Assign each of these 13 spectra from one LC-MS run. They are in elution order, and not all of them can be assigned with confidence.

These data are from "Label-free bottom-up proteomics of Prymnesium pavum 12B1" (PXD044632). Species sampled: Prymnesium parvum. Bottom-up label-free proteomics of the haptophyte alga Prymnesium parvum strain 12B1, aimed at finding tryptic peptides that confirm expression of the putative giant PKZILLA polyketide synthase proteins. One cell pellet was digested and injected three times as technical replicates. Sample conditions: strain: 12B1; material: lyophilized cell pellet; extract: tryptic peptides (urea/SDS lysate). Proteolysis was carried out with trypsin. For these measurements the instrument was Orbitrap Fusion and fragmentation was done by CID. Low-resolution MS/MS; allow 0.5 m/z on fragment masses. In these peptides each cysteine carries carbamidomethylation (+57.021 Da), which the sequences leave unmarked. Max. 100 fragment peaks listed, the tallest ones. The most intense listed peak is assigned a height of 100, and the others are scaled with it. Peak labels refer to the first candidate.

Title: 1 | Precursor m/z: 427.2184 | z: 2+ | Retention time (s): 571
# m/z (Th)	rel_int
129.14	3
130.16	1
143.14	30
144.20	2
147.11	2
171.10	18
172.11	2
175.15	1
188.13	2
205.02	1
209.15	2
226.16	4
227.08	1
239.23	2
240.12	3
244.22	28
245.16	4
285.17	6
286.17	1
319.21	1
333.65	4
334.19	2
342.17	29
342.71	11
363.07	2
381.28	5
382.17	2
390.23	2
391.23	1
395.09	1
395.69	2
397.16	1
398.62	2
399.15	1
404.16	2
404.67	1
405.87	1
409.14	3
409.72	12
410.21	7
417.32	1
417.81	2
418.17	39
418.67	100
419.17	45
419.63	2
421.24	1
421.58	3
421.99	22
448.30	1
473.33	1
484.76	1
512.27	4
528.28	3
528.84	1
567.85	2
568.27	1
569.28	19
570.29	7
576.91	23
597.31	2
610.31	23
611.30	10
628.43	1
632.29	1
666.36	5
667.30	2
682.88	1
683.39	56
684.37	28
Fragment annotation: 129.14 is y1-H2O | 143.14 is a2 | 147.11 is y1 | 171.10 is b2 | 226.16 is y2-H2O | 244.22 is y2 | 285.17 is b3 | 342.17 is b4 | 381.28 is y3 | 418.67 is precursor-H2O++ | 419.17 is precursor-NH3++ | 512.27 is y4 | 569.28 is y5 | 570.29 is y5 iso1 | 610.31 is b6 | 611.30 is b6 iso1 | 666.36 is y6-NH3 | 667.30 is y6-NH3 iso1 | 683.39 is y6 | 684.37 is y6 iso1
Candidate: GINGMHPK
Certainty: 0.99
Alternative assignments: n/a

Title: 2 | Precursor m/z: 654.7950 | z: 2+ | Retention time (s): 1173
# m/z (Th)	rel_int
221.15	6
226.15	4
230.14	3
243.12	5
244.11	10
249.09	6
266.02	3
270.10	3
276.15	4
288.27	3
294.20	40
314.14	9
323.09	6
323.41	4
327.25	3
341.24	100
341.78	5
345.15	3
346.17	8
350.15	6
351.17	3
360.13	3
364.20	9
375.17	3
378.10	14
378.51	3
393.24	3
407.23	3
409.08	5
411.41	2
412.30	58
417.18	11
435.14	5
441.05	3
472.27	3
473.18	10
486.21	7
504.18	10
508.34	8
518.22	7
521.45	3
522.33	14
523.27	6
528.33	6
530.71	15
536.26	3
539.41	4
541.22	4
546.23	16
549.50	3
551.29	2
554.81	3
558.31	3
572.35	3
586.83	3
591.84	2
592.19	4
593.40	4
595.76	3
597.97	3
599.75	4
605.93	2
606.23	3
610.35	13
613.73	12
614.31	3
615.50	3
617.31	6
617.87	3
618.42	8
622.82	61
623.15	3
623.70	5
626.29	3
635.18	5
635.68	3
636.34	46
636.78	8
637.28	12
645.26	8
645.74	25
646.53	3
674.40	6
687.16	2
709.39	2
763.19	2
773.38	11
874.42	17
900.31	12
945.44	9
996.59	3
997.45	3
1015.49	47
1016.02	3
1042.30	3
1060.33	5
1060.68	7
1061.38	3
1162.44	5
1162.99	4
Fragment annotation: 221.15 is a2 | 249.09 is b2 | 276.15 is y2-H2O | 294.20 is y2 | 346.17 is b3-H2O | 364.20 is b3 | 407.23 is a4 | 417.18 is b4-H2O | 435.14 is b4 | 473.18 is y8++ | 518.22 is b5-H2O | 530.71 is y9++ | 536.26 is b5 | 546.23 is y4 | 617.31 is b6-H2O | 645.74 is precursor-H2O++ | 674.40 is y5 | 773.38 is y6 | 874.42 is y7 | 900.31 is b8 | 945.44 is y8 | 1015.49 is b9 | 1162.44 is b10
Candidate: FTDATVQHDM(+15.99)K
Certainty: 0.99
Alternative assignments: n/a

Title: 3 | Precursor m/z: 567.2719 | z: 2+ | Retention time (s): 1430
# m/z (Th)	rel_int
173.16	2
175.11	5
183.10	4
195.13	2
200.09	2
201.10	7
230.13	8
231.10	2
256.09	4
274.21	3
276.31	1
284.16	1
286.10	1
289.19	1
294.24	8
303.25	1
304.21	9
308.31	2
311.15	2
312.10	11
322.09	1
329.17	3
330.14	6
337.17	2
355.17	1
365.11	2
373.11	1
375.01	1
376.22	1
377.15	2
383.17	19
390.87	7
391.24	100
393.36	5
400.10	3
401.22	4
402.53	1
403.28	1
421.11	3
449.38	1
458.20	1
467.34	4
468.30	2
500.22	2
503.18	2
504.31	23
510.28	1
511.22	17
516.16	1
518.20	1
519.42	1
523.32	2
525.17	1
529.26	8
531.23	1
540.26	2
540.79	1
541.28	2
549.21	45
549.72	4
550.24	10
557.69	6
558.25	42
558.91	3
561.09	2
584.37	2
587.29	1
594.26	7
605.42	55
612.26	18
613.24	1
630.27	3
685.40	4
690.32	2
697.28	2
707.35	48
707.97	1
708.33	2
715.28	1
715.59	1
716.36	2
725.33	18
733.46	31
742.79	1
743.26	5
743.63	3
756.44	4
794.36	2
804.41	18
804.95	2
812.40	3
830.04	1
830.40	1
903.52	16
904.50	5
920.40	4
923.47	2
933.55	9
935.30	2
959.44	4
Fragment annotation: 175.11 is y1 | 183.10 is b2-H2O | 201.10 is b2 | 304.21 is y2 | 312.10 is b3-H2O | 330.14 is b3 | 383.17 is b4-H2O | 391.24 is y3 | 401.22 is b4 | 467.34 is y8++ | 504.31 is y4 | 511.22 is b5-H2O | 529.26 is b5 | 558.25 is precursor-H2O++ | 605.42 is y5 | 612.26 is b6-H2O | 630.27 is b6 | 725.33 is b7-H2O | 733.46 is y6 | 743.26 is b7 | 804.41 is y7 | 812.40 is b8-H2O | 933.55 is y8 | 959.44 is b9
Candidate: EAEAQTISER
Certainty: 0.99
Alternative assignments: n/a

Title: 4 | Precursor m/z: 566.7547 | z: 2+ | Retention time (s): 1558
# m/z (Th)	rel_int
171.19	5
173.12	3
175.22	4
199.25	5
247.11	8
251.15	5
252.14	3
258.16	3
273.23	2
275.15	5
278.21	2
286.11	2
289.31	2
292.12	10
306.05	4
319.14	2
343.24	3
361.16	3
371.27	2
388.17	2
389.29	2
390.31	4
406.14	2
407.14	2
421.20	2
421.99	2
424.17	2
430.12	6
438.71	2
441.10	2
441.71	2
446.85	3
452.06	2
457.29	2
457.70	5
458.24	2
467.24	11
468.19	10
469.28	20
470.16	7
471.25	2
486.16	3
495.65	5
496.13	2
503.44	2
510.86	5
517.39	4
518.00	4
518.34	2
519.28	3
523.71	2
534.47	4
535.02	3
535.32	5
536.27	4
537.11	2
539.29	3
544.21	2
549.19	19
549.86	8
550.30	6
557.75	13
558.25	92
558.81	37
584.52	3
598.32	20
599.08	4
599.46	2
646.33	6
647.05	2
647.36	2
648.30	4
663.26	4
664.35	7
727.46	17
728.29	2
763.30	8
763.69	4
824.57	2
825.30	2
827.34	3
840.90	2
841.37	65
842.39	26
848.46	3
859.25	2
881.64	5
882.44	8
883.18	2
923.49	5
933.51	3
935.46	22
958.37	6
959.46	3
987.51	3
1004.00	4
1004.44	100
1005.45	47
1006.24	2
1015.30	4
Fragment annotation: 175.22 is y1 | 275.15 is b2-NH3 | 292.12 is b2 | 389.29 is b3-NH3 | 469.28 is y3 | 470.16 is y3 iso1 | 535.32 is b4 | 558.25 is precursor-H2O++ | 598.32 is y4 | 646.33 is b5-H2O | 664.35 is b5 | 727.46 is y5 | 728.29 is y5 iso1 | 827.34 is b6 | 841.37 is y6 | 842.39 is y6 iso1 | 958.37 is b7 | 959.46 is b7 iso1 | 1004.44 is y7 | 1005.45 is y7 iso1
Candidate: KYNEEYMR
Certainty: 0.99
Alternative assignments: n/a

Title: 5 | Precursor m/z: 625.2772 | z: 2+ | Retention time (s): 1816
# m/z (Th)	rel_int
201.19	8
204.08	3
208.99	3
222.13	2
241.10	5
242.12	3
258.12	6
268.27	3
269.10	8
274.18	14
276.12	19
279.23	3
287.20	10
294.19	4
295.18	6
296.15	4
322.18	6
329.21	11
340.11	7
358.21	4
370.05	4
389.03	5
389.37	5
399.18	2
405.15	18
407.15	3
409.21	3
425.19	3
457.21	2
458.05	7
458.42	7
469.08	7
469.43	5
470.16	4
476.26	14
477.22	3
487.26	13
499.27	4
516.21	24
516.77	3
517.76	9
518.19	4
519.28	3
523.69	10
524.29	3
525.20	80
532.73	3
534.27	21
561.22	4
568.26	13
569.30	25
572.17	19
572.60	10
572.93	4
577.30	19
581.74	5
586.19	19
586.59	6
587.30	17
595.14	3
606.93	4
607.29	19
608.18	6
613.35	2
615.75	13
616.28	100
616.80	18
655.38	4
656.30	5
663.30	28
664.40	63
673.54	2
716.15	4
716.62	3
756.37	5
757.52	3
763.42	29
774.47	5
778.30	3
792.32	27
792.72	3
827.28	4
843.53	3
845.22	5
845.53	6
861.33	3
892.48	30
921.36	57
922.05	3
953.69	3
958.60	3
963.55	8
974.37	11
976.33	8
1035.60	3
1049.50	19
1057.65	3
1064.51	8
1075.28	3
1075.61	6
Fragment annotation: 201.19 is b2 | 258.12 is y2-H2O | 276.12 is y2 | 329.21 is b3 | 405.15 is y3 | 516.21 is y4-H2O or y8-H2O++ | 525.20 is y8++ | 534.27 is y4 | 569.30 is b5-H2O | 587.30 is b5 | 616.28 is precursor-H2O++ | 663.30 is y5 | 792.32 is y6 | 827.28 is b7-H2O | 921.36 is y7 | 974.37 is b8 | 1049.50 is y8
Candidate: SLQEEEEETR
Certainty: 0.99
Alternative assignments: n/a

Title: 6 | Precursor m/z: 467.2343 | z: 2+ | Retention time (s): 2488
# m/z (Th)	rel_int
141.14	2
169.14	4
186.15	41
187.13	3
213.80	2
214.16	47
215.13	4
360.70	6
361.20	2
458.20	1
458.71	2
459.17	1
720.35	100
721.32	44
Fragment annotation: 186.15 is a2 | 214.16 is b2 | 360.70 is y6++ | 720.35 is y6 | 721.32 is y6 iso1
Candidate: NVPEFAEK
Certainty: 0.60
Alternative assignments: n/a

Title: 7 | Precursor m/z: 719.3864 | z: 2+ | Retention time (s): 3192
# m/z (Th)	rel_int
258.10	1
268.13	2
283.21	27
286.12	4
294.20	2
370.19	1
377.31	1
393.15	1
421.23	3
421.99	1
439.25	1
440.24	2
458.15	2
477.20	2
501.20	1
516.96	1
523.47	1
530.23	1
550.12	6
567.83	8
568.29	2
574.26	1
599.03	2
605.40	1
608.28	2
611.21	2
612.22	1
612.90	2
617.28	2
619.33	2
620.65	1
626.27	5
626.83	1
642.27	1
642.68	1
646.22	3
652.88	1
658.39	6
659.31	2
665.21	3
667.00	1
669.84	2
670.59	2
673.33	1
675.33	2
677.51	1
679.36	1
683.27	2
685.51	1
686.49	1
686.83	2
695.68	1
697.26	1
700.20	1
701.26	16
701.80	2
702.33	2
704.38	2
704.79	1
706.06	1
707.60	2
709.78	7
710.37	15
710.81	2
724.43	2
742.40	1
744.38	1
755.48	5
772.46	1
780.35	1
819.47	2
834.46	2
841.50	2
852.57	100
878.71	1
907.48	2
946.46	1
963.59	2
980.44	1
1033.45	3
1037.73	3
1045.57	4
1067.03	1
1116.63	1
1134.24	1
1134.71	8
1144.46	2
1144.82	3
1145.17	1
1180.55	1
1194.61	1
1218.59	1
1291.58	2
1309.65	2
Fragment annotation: 286.12 is b3-H2O | 440.24 is b5-H2O | 567.83 is y11++ | 568.29 is b6-H2O | 658.39 is y6 | 659.31 is y6 iso1 | 683.27 is b7 | 710.37 is precursor-H2O++ | 755.48 is y7 | 852.57 is y8 | 963.59 is y9-NH3 | 1037.73 is y10 | 1045.57 is b11 | 1134.71 is y11
Candidate: (+42.01)-SSSPGKPPPPAVFK
Certainty: 0.99
Alternative assignments: n/a

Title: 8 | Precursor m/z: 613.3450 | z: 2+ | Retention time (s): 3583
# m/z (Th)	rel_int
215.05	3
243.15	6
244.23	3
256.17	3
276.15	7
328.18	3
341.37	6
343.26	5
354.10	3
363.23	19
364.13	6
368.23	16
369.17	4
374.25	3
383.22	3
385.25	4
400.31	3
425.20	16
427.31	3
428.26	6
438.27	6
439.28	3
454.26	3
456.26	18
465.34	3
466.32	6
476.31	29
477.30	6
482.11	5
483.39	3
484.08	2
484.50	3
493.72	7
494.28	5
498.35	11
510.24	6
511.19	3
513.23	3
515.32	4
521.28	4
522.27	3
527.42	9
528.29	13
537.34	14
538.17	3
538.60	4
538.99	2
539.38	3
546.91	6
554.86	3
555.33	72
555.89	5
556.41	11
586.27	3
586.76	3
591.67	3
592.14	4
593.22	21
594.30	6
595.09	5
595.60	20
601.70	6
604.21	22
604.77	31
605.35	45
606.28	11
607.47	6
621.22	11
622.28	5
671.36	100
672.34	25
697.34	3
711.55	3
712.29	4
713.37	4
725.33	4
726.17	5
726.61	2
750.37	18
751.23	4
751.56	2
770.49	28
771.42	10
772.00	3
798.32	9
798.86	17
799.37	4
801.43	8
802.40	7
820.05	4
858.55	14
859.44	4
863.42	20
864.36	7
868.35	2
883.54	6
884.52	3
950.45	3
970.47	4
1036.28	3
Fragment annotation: 256.17 is b3 | 343.26 is b4 | 374.25 is y3 | 428.26 is a5 | 438.27 is b5-H2O | 456.26 is b5 | 537.34 is b6-H2O | 538.17 is b6-H2O iso1 | 555.33 is b6 | 604.77 is precursor-H2O++ | 671.36 is y6 | 672.34 is y6 iso1 | 770.49 is y7 | 771.42 is y7 iso1 | 883.54 is y8 | 884.52 is y8 iso1 | 970.47 is y9
Candidate: LAASLVPAEAQR
Certainty: 0.99
Alternative assignments: n/a

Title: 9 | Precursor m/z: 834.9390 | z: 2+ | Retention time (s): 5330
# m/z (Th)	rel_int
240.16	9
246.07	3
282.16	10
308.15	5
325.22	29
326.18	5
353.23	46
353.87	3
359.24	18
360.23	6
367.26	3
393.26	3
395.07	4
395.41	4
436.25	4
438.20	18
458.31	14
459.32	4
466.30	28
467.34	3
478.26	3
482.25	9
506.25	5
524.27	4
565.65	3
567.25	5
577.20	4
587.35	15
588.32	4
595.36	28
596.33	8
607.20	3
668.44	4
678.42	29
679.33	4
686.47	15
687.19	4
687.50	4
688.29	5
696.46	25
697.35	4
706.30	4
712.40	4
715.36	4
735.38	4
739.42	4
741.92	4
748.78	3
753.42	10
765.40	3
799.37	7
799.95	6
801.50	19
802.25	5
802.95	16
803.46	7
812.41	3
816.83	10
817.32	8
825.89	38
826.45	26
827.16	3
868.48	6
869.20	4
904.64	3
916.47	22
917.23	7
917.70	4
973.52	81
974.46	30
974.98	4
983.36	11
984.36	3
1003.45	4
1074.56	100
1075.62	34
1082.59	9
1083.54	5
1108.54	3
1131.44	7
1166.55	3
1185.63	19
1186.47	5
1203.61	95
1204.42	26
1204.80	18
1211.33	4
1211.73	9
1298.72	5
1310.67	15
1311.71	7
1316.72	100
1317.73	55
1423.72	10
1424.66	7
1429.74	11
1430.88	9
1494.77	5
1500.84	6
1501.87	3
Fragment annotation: 240.16 is b3 | 246.07 is y2 | 325.22 is a4 | 353.23 is b4 | 359.24 is y3 | 360.23 is y3 iso1 | 458.31 is y4 | 459.32 is y4 iso1 | 466.30 is b5 | 467.34 is b5 iso1 | 587.35 is y5 | 588.32 is y5 iso1 | 595.36 is b6 | 596.33 is b6 iso1 | 678.42 is b7-H2O | 679.33 is b7-H2O iso1 | 686.47 is y6 | 696.46 is b7 | 697.35 is b7 iso1 | 715.36 is y13++ | 735.38 is b8-H2O | 753.42 is b8 | 801.50 is y7 | 825.89 is precursor-H2O++ | 868.48 is b9 | 916.47 is y8 | 973.52 is y9 | 974.46 is y9 iso1 | 983.36 is b10 | 984.36 is b10 iso1 | 1074.56 is y10 | 1075.62 is y10 iso1 | 1082.59 is b11 | 1083.54 is b11 iso1 | 1185.63 is y11-H2O | 1186.47 is y11-H2O iso1 | 1203.61 is y11 | 1204.42 is y11 iso1 | 1211.73 is b12 | 1298.72 is y12-H2O | 1310.67 is b13 | 1311.71 is b13 iso1 | 1316.72 is y12 | 1317.73 is y12 iso1 | 1423.72 is b14 | 1424.66 is b14 iso1 | 1429.74 is y13 | 1430.88 is y13 iso1 | 1494.77 is b15 | 1500.84 is y14 | 1501.87 is y14 iso1
Candidate: APAIIETGDDVEVLAR
Certainty: 0.99
Alternative assignments: n/a

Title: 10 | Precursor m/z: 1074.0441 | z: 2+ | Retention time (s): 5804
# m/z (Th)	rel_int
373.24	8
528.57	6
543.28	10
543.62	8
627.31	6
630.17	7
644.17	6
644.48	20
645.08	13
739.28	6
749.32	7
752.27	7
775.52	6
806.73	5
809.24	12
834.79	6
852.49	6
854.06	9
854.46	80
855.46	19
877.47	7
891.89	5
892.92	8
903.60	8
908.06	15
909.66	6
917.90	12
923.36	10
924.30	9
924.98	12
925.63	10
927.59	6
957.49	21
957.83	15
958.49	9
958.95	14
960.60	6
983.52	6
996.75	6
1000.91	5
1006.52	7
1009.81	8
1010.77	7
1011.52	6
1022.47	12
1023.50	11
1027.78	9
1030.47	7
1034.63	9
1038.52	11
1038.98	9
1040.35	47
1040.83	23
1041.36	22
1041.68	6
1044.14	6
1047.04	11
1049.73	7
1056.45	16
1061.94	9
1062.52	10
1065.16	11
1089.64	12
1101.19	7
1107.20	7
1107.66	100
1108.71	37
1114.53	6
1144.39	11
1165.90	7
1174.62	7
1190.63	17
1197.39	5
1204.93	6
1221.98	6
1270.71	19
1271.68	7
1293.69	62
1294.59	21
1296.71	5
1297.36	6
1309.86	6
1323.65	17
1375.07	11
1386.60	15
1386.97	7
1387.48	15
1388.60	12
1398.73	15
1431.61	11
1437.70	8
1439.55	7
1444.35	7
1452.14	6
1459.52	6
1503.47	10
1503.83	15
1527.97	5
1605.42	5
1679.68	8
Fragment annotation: 373.24 is b3 | 543.28 is y5 | 644.48 is y6 | 749.32 is b6 | 854.46 is y8 | 855.46 is y8 iso1 | 877.47 is b8 | 1022.47 is b9-H2O | 1040.35 is b9 | 1065.16 is precursor-H2O++ | 1089.64 is y11-H2O | 1107.66 is y11 | 1108.71 is y11 iso1 | 1270.71 is y12 | 1271.68 is y12 iso1 | 1293.69 is b12 | 1294.59 is b12 iso1 | 1398.73 is y14 | 1503.83 is b14
Candidate: VICTFQGAYPGVPLTGPDVR
Certainty: 0.90
Alternative assignments: n/a

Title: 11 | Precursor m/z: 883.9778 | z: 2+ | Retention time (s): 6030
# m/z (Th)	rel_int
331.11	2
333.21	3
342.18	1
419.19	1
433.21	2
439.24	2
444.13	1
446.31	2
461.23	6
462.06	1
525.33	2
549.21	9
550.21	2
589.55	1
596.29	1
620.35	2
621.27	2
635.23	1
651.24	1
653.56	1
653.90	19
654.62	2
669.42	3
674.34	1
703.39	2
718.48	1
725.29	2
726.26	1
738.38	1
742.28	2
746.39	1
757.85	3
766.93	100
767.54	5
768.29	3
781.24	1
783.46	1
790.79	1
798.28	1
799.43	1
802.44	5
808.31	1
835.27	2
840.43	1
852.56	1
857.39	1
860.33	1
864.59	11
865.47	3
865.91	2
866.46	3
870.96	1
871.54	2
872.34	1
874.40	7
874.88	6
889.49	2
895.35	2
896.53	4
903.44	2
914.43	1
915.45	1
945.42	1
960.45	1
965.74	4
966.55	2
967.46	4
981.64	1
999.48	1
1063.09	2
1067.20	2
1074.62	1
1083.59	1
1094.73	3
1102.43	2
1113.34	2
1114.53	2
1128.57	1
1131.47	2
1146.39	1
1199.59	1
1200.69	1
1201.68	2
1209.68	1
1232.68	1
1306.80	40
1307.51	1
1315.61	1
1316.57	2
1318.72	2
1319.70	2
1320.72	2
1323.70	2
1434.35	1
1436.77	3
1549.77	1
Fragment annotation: 433.21 is a4 | 461.23 is b4 | 462.06 is b4 iso1 | 653.90 is y12++ | 654.62 is y6 | 766.93 is y14++ | 767.54 is y7 | 864.59 is y8 | 865.47 is y8 iso1 | 965.74 is y9 | 966.55 is y9 iso1 | 1094.73 is y10 | 1306.80 is y12 | 1436.77 is b13
Candidate: YAPEPDETPLPLIIAK
Certainty: 0.99
Alternative assignments: n/a

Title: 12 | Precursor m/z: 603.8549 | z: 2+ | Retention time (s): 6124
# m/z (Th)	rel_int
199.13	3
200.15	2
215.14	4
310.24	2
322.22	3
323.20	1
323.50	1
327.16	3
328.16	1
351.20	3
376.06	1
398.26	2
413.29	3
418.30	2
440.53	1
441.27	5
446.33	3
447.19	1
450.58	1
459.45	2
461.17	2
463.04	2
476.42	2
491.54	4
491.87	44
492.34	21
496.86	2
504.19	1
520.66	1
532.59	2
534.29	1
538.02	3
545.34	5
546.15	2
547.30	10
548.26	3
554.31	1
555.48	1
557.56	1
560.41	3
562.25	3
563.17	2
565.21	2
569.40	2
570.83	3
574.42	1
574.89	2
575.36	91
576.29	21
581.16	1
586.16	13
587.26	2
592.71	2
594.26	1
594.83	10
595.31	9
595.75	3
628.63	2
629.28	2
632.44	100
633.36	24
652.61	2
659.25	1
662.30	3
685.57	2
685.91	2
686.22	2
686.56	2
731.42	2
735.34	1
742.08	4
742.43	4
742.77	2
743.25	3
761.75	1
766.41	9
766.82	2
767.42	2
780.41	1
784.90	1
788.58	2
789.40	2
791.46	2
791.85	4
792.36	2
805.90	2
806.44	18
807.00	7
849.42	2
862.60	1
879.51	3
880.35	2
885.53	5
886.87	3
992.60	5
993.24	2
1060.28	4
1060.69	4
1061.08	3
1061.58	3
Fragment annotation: 215.14 is b2 | 310.24 is b3-H2O | 413.29 is a4 | 418.30 is y4 | 441.27 is b4 | 547.30 is y5-H2O or y10++ | 594.83 is precursor-H2O++ | 766.41 is y7 | 879.51 is y8 | 880.35 is y8 iso1 | 992.60 is y9 | 1060.69 is b10
Candidate: LTLLNSFSALK
Certainty: 0.90
Alternative assignments: n/a

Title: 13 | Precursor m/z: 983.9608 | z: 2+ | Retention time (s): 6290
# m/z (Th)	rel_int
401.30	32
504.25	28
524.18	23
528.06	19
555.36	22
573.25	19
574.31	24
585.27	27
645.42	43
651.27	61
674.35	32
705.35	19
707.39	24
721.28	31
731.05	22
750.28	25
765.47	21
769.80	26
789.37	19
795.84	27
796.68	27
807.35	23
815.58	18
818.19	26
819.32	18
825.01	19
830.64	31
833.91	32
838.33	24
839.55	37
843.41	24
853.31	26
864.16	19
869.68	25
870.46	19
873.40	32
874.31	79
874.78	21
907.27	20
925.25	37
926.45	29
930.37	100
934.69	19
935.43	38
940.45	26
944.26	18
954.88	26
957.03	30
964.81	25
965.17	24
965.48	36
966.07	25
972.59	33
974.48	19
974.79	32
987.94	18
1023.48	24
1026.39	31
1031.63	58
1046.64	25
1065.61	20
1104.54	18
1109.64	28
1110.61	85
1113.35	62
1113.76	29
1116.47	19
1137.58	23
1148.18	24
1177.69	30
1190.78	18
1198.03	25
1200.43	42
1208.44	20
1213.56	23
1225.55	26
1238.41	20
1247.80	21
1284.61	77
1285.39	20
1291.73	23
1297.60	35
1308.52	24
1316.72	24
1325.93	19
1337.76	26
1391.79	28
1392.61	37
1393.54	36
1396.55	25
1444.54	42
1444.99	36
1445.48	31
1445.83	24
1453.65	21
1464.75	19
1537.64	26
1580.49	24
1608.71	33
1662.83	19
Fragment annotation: 504.25 is y4-H2O | 651.27 is y5 | 750.28 is y6 | 874.31 is b8 | 940.45 is y16++ | 974.79 is precursor-H2O++ | 1104.54 is b10 | 1208.44 is y10 | 1316.72 is b12 | 1337.76 is y11 | 1662.83 is y14-NH3 or b15-NH3
Candidate: STVVDQEDDDLVEAYLR
Certainty: 0.90
Alternative assignments: n/a